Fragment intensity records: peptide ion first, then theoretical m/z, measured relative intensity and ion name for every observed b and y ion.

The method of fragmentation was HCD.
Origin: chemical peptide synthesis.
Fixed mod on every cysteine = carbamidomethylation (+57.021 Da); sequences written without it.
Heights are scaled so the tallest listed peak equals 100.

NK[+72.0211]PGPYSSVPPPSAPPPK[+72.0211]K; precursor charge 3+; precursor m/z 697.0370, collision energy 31
147.113 38 y1
315.166 32 b2
319.697 3 y5^2
347.229 4 y2
355.216 2 y6^2
365.182 9 b6^2
412.219 1 b3
444.282 6 y3
447.258 27 y8^2
469.241 17 b4
495.785 73 y9^2
541.334 23 y4
544.311 100 y10^2
550.275 8 b10^2
566.293 11 b5
638.387 41 y5
690.843 1 b13^2
709.424 11 y6
796.456 9 y7
816.389 11 b7
839.446 2 y16^2
893.509 54 y8
903.421 3 b8
990.562 24 y9
1002.489 34 b9
1087.615 49 y10
1196.595 2 b11
1451.717 1 b14

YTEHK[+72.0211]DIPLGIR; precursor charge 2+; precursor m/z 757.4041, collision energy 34
175.119 40 y1
265.118 6 b2
288.203 15 y2
345.224 10 y3
394.161 1 b3
458.309 6 y4
531.220 17 b4
555.361 99 y5
560.827 76 y9^2
625.349 8 y10^2
668.445 70 y6
675.872 24 y11^2
731.336 15 b5
783.472 81 y7
846.363 28 b6
959.447 20 b7
983.588 100 y8
1056.500 28 b8
1120.647 32 y9
1169.584 3 b9
1226.605 2 b10
1249.690 20 y10
1350.738 3 y11

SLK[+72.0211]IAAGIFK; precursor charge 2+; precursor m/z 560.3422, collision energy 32
147.113 28 y1
201.123 40 b2
294.181 45 y2
401.239 66 b3
407.265 2 y3
460.284 37 y8^2
464.287 25 y4
514.324 9 b4
516.826 3 y9^2
535.324 29 y5
585.361 2 b5
606.361 78 y6
656.398 1 b6
719.445 100 y7
919.561 60 y8